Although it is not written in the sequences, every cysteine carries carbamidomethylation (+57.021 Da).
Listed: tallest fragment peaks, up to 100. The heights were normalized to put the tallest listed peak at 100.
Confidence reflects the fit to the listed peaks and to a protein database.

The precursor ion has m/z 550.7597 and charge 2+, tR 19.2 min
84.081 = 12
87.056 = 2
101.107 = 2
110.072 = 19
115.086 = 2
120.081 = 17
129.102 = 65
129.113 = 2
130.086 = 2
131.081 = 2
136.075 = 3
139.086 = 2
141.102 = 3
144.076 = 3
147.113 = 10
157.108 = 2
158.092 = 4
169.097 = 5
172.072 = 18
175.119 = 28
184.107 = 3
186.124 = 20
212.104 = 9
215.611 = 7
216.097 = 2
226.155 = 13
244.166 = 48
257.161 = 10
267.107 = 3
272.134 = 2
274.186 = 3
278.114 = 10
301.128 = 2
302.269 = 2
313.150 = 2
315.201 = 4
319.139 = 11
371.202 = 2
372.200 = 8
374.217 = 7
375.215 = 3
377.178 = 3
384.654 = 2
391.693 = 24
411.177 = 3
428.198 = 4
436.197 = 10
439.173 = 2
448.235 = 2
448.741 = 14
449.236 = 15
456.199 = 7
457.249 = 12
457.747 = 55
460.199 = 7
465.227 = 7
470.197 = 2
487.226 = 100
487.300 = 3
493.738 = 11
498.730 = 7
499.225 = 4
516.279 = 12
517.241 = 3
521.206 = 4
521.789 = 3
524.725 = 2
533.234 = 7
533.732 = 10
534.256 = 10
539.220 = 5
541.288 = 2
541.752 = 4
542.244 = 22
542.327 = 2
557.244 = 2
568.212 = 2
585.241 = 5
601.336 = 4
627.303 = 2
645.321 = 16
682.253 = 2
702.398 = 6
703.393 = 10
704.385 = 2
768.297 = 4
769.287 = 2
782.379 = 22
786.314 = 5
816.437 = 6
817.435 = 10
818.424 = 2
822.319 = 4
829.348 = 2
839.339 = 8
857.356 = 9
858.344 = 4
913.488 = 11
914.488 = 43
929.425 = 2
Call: NGFHEGGSAPK (confidence 99%)
PTMs: none; Molecular formula: C47H69N15O16; Mass error: +0.2 ppm; Cleavages seen: 8 of 10; Organism: Ectocarpus siliculosus
Matched peaks:
147.113 → y1 +K
244.166 → y2 +P
315.201 → y3 +A
516.279 → y6 +GGS
645.321 → y7 +E
782.379 → y8 +H
391.693 → y8(2+)
465.227 → y9(2+) +F
493.738 → y10(2+) +G
172.072 → b2 +NG
319.139 → b3 +F
456.199 → b4 +H
585.241 → b5 +E
786.314 → b8 +GGS
857.356 → b9 +A
129.102 → y1-H2O
130.086 → y1-NH3
226.155 → y2-H2O
627.303 → y7-H2O
301.128 → b3-H2O
439.173 → b4-NH3
568.212 → b5-NH3
682.253 → b7-NH3
769.287 → b8-NH3
384.654 → b8-H2O(2+)
839.339 → b9-H2O
87.056 → a1
144.076 → a2
557.244 → a5
541.752 → parent-H2O(2+)
542.244 → parent-NH3(2+)
216.097 → internal-GSA
313.150 → internal-GSAP
84.081 → Imm-K-NH3
101.107 → Imm-K
110.072 → Imm-H
120.081 → Imm-F

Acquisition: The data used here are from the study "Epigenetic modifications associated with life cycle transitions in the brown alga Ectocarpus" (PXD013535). The sample derives from Ectocarpus siliculosus. The sample: strain: Ec32; material: histones from isolated nuclei; extract: acid-extracted histones, SDS-PAGE gel band, protease digest. Protease: trypsin. Tandem mass spectra were obtained on Q Exactive HF-X by means of HCD fragmentation.